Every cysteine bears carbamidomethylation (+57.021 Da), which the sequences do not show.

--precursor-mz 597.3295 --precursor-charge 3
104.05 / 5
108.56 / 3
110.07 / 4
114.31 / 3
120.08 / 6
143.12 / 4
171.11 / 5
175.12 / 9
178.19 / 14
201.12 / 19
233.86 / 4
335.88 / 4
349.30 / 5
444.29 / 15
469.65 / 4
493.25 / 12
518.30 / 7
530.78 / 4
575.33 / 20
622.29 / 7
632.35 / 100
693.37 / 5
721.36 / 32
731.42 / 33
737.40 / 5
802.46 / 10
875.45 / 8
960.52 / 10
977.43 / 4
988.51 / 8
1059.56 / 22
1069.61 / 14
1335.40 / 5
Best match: DLGQAHVPGLAVGMGLVR
How sure: 99%
PTMs: none | Molecular formula: C78H132N24O22S | Calculated mass: 1788.9669 Da | Mass error: -0.1 ppm | Matched intensity: 78% | Cleavages seen: 8 of 17 | Neutral mass: 1788.967 Da | Residues the ladder does not order: D1-H6, P8-L10, G15-V17
Marked peaks: y6 (632.35), y7 (731.42), b7 (721.36), b11 (1059.56), y5 (575.33), a2 (201.12), y4 (444.29), y11 (1069.61), a10 (960.52), y8 (802.46), y1 (175.12), b10 (988.51), b6 (622.29), int(LG) (171.11), imm(M) (104.05), int(LG-CO) (143.12), imm(H) (110.07)

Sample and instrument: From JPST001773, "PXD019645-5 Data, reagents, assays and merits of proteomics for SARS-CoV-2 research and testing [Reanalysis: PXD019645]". The digest was prepared with trypsin. MS instrument: Orbitrap Fusion Lumos.